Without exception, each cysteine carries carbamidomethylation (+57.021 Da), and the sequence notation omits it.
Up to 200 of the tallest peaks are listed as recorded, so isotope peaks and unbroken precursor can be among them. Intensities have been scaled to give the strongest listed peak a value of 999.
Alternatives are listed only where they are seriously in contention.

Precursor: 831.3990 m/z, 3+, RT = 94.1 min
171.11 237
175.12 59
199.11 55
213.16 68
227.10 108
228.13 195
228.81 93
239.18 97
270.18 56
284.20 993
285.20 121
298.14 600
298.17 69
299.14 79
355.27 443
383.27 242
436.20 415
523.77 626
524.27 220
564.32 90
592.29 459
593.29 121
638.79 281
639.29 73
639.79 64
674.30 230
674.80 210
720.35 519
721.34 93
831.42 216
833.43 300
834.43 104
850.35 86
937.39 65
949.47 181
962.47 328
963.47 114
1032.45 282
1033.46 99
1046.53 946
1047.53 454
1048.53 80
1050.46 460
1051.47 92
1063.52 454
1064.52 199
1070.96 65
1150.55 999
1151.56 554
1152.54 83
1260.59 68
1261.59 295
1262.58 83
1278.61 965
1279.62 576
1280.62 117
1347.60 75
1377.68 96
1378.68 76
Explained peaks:
  1046.53 y10
  523.77 y10^2
  298.14 b3-18
  1050.46 b9
  1047.53 y10 iso1
  1032.45 b9-18
  638.79 b11^2
  674.30 b12^2
  524.27 y10^2 iso1
  674.80 b12^2 iso1
  949.47 y9
  1033.46 b9-18 iso1
  1051.47 b9 iso1
  564.32 y5
  850.35 b7
  1048.53 y10 iso2
  1347.60 b12
  639.29 b11^2 iso1
  937.39 b8
  639.79 b11^2 iso2
Proposed peptide: SVEMHHESLPEAVPGDNVGFNVK
Est. probability: 90%
Could also be: n/a
Modified residues: none
Intensity explained: 34%
Source protein: Elongation factor 1-alpha (eef-1A.1, P53013)
Residues: 291-313
Stretches of unproven order: S1-E7, P10-E11, G15-V18, G19-K23
Apparently also in the isolation window: LGLVQSTEIQGVCTR/2 at m/z 830.94, with b2 171.11, y1 175.12, b3 284.20, b4 383.27, y3 436.20, y5 592.29, y6 720.35, y7 833.43, y8 962.47, y9 1063.52, y10 1150.55, y11 1278.61, y12 1377.68

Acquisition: The sample derives from Caenorhabditis elegans. Experimental condition: material: whole animals, neuronal proteins labelled by TurboID; genotype: pan-neuronal pkc-1(A160E) gain of function; pan-neuronal TurboID; time: young adult; extract: streptavidin-enriched proteins, total peptides. Peptides were generated by digestion with trypsin. MS/MS on Q Exactive HF, fragmentation by HCD.